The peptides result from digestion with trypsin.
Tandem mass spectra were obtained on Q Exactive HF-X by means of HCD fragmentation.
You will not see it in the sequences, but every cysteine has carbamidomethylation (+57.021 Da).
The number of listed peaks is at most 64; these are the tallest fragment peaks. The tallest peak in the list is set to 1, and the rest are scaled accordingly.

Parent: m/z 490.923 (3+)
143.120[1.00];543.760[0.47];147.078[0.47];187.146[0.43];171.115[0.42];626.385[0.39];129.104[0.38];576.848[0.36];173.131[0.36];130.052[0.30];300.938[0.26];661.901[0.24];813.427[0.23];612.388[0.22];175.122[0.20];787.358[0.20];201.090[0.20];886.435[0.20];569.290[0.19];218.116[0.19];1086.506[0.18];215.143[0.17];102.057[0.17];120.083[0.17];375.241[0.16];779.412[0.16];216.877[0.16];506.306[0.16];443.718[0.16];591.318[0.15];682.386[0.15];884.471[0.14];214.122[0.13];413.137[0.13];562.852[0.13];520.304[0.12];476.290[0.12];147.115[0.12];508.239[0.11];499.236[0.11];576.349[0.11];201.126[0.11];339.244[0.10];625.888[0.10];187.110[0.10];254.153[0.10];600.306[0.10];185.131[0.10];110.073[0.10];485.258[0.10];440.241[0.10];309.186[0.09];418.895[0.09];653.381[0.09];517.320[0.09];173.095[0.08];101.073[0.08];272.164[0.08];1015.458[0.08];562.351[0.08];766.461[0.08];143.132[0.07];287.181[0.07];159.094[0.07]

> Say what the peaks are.
101.073 is imm. Q, 102.057 is imm. E, 110.073 is imm. H, 143.120 is a2+, 159.094 is imm. W, 171.115 is b2+, 175.122 is y1+, 254.153 is b3-H2O+, 272.164 is b3+, 440.241 is y3+, 443.718 is y6++, 499.236 is y7-H2O++, 508.239 is y7++, 543.760 is y8++, 569.290 is y4+, 600.306 is y9++, 787.358 is y5+, 884.471 is b8-H2O+, 886.435 is y6+, 1086.506 is y8+

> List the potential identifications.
{"GLTLAEVW(diox)EQHR": "90%"}

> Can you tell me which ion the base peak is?
m/z 143.120 is due to a2+, that is, the first 2 residues (GL), charge 1+, minus CO.

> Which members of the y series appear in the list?
y1, y3, y4, y5, y6, y7, y8 and y9.

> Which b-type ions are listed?
b2 and b3.

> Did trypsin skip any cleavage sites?
None.